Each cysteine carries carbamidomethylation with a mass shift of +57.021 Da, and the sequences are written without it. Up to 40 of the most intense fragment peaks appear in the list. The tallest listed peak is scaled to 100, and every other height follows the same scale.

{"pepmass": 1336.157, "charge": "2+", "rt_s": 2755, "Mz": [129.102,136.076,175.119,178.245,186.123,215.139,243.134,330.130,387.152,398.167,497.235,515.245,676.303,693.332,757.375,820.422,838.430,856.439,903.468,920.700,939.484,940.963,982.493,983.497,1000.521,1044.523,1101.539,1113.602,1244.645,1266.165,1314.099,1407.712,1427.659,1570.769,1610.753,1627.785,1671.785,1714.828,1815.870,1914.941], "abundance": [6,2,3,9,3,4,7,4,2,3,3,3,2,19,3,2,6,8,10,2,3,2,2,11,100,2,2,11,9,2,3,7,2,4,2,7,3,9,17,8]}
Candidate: EIVDDGKVTSGYYMLPPLPSGYNR
How sure: 99%
Calculated monoisotopic mass: 2670.3000 Da | Intensity explained: 88% | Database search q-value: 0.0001 | Observed mass: 2670.299 Da
Fragment annotation: 1000.521 y9, 693.332 y6, 1815.870 y16, 983.497 y9-NH3, 1113.602 y10, 903.468 y8, 1244.645 y11, 1714.828 y15, 856.439 b8, 1914.941 y17, 1627.785 y14, 1407.712 y12, 243.134 b2, 838.430 b8-H2O, 215.139 a2, 330.130 internal VDD, 1570.769 y13, 757.375 b7, 175.119 y1, 939.484 b9-H2O, 186.123 internal GK, 1671.785 b15, 1101.539 b11, 676.303 y6-NH3, 1044.523 b10, 1427.659 b13, 1610.753 y14-NH3, 387.152 internal VDDG, 136.076 Imm-Y

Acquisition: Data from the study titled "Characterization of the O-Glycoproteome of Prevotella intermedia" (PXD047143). Sample origin: Prevotella intermedia ATCC 25611 = DSM 20706. Conditions of this sample: strain: ATCC 25611. Proteins were cut into peptides with trypsin. MS used: Orbitrap Fusion Lumos.